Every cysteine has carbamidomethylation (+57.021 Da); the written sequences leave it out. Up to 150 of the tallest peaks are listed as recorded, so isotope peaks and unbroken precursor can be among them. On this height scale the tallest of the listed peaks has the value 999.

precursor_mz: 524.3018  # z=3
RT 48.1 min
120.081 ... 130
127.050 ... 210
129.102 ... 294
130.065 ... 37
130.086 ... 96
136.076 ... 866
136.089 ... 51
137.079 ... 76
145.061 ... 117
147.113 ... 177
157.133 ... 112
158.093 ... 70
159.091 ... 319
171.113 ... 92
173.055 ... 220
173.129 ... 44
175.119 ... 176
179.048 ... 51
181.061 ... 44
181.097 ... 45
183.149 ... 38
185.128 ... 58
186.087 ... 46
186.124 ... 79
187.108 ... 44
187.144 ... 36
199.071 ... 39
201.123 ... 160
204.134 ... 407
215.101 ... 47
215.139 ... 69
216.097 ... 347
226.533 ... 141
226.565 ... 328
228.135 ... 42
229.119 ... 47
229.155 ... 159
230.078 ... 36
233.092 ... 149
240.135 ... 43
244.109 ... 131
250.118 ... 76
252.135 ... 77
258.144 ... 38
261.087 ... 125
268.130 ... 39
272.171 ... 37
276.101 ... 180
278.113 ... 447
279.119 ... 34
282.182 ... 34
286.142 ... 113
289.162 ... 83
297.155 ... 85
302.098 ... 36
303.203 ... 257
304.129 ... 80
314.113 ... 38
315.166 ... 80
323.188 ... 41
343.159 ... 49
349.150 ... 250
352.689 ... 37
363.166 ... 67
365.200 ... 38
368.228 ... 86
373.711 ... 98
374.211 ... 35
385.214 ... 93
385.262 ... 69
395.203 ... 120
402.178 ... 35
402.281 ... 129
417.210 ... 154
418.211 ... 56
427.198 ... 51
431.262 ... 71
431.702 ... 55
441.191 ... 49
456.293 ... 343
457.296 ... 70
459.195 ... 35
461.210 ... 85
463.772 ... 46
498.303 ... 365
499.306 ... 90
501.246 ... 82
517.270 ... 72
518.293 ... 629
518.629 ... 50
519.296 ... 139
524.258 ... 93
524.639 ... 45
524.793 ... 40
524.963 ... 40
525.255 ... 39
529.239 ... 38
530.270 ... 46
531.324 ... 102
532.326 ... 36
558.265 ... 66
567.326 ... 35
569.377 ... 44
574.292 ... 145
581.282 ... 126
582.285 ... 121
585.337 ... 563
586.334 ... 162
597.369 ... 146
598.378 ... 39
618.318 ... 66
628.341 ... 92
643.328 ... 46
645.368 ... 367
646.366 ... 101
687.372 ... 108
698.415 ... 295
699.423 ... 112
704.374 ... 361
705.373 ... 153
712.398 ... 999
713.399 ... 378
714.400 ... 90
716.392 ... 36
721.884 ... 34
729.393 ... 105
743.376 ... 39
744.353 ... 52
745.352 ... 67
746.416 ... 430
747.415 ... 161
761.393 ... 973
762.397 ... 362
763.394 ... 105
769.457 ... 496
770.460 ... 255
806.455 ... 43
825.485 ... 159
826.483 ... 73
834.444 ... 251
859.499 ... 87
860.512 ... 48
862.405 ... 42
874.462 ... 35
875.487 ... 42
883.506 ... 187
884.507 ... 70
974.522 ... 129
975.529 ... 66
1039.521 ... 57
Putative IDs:
#1 RVELVDITNEVRK: 99%
Mass error: -0.2 ppm | Matched intensity: 29% | Bond coverage: 9 of 12 | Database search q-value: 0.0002 | Precursor neutral mass: 1569.884 Da
Fragment matches: 120.081 [b2-NH3^2] | 129.102 [y1-H2O] | 130.086 [y1-NH3] | 147.113 [y1] | 323.188 [y5^2] | 365.200 [y6-NH3^2] | 373.711 [y6^2] | 374.211 [y6^2 isotope] | 385.214 [b3] | 402.281 [y3] | 463.772 [b8^2] | 498.303 [b4] | 499.306 [b4 isotope] | 518.293 [prec-H2O^3] | 518.629 [prec-H2O^3 isotope] | 531.324 [y4] | 532.326 [y4 isotope] | 569.377 [a5] | 597.369 [b5] | 598.378 [b5 isotope] | 628.341 [y5-NH3] | 645.368 [y5] | 646.366 [y5 isotope] | 712.398 [b6] | 713.399 [b6 isotope] | 714.400 [b6 2nd isotope] | 729.393 [y6-NH3] | 746.416 [y6] | 747.415 [y6 isotope] | 825.485 [b7] | 826.483 [b7 isotope] | 859.499 [y7] | 974.522 [y8] | 975.529 [y8 isotope]
Another precursor seems to contribute: GDLGWSQVGK/2 at m/z 523.77, with 173.055 [b2] | 204.134 [y2] | 286.142 [b3] | 303.203 [y3] | 343.159 [b4] | 431.262 [y4] | 529.239 [b5] | 704.374 [y6] | 761.393 [y7]

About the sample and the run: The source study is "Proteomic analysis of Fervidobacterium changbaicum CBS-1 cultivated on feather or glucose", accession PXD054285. Organism of origin: Fervidobacterium changbaicum. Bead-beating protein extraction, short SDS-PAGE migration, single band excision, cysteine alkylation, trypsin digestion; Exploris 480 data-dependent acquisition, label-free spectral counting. Experimental condition: strain: CBS-1; genome: CP026721. Protease: trypsin. Analysis was carried out on Orbitrap Exploris 480.